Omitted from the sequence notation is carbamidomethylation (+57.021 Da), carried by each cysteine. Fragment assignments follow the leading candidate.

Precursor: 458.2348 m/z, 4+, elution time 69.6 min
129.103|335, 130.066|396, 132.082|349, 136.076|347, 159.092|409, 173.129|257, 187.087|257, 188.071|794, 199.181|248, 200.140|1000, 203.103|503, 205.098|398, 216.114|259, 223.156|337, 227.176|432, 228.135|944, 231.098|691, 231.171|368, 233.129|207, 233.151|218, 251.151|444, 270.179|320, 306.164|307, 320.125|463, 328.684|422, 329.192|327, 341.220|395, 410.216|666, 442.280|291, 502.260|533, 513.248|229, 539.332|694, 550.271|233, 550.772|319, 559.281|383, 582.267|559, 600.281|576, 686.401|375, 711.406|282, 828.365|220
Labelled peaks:
136.076	immonium Y
223.156	a2
251.151	b2
306.164	y9+++
328.684	y7++
329.192	y3
410.216	y8++
502.260	y10++
513.248	b4
550.271	y11-H2O++
550.772	y11-NH3++
559.281	y11++
582.267	b5-H2O
600.281	b5
Leading candidate: HIDFSLNSPYGGGRPGR
Estimated confidence: 99%
Modifications: none | Calculated mass: 1828.8969 Da | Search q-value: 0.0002

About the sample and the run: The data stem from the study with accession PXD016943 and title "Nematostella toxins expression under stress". Source species: Nematostella vectensis. Recorded for this sample: material: whole polyps (3 females pooled); strain: North Carolina population; treatment: control (20 °C, normal conditions). The digesting enzyme was trypsin. Instrument: Q Exactive, HCD.